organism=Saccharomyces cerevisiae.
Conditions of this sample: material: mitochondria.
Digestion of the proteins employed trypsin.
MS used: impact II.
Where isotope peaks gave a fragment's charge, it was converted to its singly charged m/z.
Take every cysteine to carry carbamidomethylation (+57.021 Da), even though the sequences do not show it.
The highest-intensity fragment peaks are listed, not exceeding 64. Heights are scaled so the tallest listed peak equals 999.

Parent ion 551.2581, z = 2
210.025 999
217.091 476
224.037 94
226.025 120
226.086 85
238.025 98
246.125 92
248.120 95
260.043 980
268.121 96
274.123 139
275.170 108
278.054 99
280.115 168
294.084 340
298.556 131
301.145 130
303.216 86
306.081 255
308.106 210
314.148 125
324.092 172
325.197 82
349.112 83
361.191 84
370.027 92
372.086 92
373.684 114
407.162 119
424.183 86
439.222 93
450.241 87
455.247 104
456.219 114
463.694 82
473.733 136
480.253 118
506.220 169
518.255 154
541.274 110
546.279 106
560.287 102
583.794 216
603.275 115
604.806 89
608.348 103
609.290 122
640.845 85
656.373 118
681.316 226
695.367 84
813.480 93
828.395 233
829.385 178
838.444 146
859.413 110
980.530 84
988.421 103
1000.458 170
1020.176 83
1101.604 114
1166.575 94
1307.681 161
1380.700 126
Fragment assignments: 246.13: a2; 274.12: b2; 275.17: y3; 518.26: y5; 681.32: y6; 828.40: y7; 988.42: y8
First choice: LCFYNEAGK (prob. 0.90)
Modified residues: only the fixed ones; Molecular formula: C49H72N12O15S; Mass error: +5.0 ppm; Intensity explained: 10%; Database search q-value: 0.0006; Precursor neutral mass: 1100.502 Da